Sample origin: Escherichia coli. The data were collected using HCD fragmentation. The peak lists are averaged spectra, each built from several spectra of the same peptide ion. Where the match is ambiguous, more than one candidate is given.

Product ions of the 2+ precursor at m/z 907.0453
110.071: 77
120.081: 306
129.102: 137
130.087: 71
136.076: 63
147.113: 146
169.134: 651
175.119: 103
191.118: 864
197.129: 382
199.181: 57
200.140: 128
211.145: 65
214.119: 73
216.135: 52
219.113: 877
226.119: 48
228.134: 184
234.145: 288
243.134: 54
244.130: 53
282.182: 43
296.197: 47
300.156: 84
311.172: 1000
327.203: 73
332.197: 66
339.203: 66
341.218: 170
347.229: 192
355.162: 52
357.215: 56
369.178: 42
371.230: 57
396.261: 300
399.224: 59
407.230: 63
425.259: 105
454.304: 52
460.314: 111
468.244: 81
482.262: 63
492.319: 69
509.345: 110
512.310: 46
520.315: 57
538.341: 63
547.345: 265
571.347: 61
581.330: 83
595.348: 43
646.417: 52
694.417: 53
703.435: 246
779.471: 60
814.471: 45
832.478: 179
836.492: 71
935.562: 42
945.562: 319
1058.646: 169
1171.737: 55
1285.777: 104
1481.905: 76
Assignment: AFIPVNLILEGVSLLSK, probability 99%
Modified residues: none; Monoisotopic mass: 1812.0761 Da; Intensity explained: 80%; Protein: ATP synthase subunit a (atpB, P0AB98); Taxon: Escherichia coli; Order not fixed by the main ion series: A1-F2, P4-V5
Peak assignments:
Imm-F	120.081
y1-H2O	129.102
y1-NH3	130.087
y1	147.113
PV-CO internal	169.134
a2	191.118
PV internal	197.129
NL-CO internal	200.140
IP internal	211.145
VN internal	214.119
y2-H2O	216.135
b2	219.113
GVS-H2O internal	226.119
NL internal	228.134
y2	234.145
LE internal	243.134
GVS internal	244.130
LEG internal	300.156
PVN internal	311.172
VNL internal	327.203
b3	332.197
NLI internal	341.218
y3	347.229
GVSL internal	357.215
LEGV internal	399.224
NLIL internal	454.304
y4	460.314
y5	547.345
y6	646.417
y7	703.435
y8-H2O	814.471
y8	832.478
y9	945.562
y10	1058.646
y11	1171.737
y12	1285.777
y14	1481.905